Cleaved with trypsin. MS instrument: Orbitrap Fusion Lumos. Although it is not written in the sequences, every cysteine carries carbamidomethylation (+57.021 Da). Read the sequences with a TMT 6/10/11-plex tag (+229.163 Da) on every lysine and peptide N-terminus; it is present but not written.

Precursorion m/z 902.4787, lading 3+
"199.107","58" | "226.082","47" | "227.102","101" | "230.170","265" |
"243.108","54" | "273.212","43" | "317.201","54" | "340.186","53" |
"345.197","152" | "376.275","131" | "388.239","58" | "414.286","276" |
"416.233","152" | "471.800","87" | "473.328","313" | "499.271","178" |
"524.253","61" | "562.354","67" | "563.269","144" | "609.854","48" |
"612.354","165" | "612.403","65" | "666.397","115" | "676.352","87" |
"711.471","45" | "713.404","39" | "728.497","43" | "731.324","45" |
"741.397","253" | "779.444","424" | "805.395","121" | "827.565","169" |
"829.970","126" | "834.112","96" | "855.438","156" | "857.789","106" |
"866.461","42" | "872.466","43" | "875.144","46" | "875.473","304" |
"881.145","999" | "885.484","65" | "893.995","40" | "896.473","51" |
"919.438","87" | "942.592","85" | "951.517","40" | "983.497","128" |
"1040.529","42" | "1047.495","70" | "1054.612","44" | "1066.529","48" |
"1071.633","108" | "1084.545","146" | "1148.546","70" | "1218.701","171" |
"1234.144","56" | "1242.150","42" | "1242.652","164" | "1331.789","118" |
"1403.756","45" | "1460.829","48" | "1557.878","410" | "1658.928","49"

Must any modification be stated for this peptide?
Yes. What should be reported: oxidation on M3.

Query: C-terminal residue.
K (lysine).

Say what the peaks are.
199.107: int TP, 227.102: int PE, 230.170: tag ion, 243.108: int NQ, 317.201: a1, 340.186: int PEL, 345.197: b1, 376.275: y1, 388.239: a2, 414.286: y5^2, 416.233: b2, 471.800: y6^2, 473.328: y2, 499.271: b3-64, 563.269: b3, 609.854: y8^2, 612.354: b4-64, 612.403: y3-17, 666.397: y9^2, 676.352: b4, 711.471: y4-17, 728.497: y4, 731.324: int PELFED, 741.397: b5-64, 779.444: y11^2, 805.395: b5, 827.565: y5, 829.970: y12^2, 855.438: b6-64, 881.145: precursor-64^3, 885.484: y13-17^2, 893.995: y13^2, 896.473: precursor-18^3, 919.438: b6, 942.592: y6, 983.497: b7-64, 1047.495: b7, 1054.612: y7-17, 1071.633: y7, 1084.545: b8-64, 1148.546: b8, 1218.701: y8, 1331.789: y9, 1460.829: y10, 1557.878: y11, 1658.928: y12

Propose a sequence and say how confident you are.
1) DAM(ox)LENQTPELFEDVVRPK (confidence 99%)